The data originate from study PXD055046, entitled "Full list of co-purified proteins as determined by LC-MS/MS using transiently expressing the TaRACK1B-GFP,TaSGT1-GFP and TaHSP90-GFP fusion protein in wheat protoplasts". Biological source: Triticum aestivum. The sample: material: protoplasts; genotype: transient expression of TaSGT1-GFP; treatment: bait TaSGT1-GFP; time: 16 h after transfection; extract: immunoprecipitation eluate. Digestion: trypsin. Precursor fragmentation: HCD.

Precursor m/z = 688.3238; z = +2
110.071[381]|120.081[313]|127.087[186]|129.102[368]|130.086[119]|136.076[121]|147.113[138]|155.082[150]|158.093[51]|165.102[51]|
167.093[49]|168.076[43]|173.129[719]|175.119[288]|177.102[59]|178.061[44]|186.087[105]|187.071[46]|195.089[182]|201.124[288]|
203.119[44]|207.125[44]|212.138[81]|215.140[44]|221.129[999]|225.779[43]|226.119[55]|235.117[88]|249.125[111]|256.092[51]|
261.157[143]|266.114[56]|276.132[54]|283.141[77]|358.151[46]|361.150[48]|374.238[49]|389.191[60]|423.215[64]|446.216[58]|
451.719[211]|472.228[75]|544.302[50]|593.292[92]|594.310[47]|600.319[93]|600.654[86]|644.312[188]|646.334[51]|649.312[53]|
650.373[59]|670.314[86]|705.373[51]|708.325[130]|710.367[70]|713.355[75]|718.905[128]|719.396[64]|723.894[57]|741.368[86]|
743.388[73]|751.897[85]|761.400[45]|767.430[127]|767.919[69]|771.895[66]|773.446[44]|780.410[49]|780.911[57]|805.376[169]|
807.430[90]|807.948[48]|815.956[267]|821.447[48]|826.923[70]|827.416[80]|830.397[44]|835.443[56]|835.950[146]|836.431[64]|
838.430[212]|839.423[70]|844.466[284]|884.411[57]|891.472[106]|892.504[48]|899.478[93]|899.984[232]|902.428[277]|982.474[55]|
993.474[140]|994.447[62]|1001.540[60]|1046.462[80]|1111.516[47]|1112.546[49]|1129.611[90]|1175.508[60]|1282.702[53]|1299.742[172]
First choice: TVEGSPPDGM(ox)ELK (0.99)
Formula: C57H94N14O23S | Mass error: -0.5 ppm | Matched intensity: 24% | Neutral mass: 1374.633 Da | Order not shown by the fragments: T1-V2, E3-S5, G9-L12
Peaks accounted for:
* 129.102 = y1-H2O
* 130.086 = y1-NH3
* 147.113 = y1
* 173.129 = a2
* 201.124 = b2
* 451.719 = y8++
* 593.292 = y5
* 708.325 = y6
* 805.376 = y7
* 838.430 = y8-CH4SO
* 884.411 = y8-H2O
* 902.428 = y8
* 1175.508 = y11